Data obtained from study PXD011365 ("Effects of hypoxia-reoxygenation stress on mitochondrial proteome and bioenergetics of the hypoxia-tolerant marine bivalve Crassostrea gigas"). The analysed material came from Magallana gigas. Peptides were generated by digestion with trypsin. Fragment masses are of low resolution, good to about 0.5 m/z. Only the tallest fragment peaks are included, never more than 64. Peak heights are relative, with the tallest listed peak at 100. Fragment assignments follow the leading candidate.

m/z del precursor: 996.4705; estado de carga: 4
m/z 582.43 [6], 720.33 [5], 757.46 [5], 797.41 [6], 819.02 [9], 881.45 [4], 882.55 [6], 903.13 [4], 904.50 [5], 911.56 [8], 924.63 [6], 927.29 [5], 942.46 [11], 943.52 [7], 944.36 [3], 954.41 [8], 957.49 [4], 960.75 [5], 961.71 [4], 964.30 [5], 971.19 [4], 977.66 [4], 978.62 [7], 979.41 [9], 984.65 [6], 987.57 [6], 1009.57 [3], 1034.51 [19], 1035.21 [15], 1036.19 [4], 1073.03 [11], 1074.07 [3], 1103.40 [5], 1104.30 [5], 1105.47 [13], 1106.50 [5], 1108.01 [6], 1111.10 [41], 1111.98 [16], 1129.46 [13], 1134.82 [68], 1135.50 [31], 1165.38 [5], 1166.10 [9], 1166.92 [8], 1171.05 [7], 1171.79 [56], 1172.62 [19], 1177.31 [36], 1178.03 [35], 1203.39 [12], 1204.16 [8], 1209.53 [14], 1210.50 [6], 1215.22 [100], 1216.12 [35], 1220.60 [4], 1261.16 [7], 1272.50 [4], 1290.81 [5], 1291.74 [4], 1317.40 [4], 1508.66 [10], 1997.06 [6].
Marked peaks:
m/z 942.46: y9
m/z 1105.47: y10
m/z 1220.60: y11
m/z 819.02: y15²⁺
m/z 1203.39: y22²⁺
m/z 1317.40: y24²⁺
m/z 977.66: y26³⁺
m/z 1034.51: y28³⁺
m/z 1073.03: y29³⁺
m/z 1111.10: y30³⁺
m/z 1134.82: y31³⁺
m/z 1177.31: y32³⁺
m/z 1215.22: y33³⁺
m/z 1290.81: y36³⁺
m/z 582.43: b6
m/z 882.55: b9
m/z 984.65: b19²⁺
m/z 924.63: y9-H2O
m/z 911.56: a10
m/z 943.52: y9 isotope
m/z 1106.50: y10 isotope
Interpretation: LGGILQANDGNC(+57.02)HLDSNGMYTDSSNKDYPSLSQIAVK (99%)
Modifications: carbamidomethylation on C12 | Molecular formula: C167H264N48O61S2 | Precursor mass error: +1.4 ppm | Intensity explained: 47% | Cleavages seen: 15 of 36 | Observed mass: 3981.853 Da | Order taken from the database: G2-I4, G10-N11, C12-H13, L14-D15, S16-M19, Y20-D22, S23-K26, P29-K37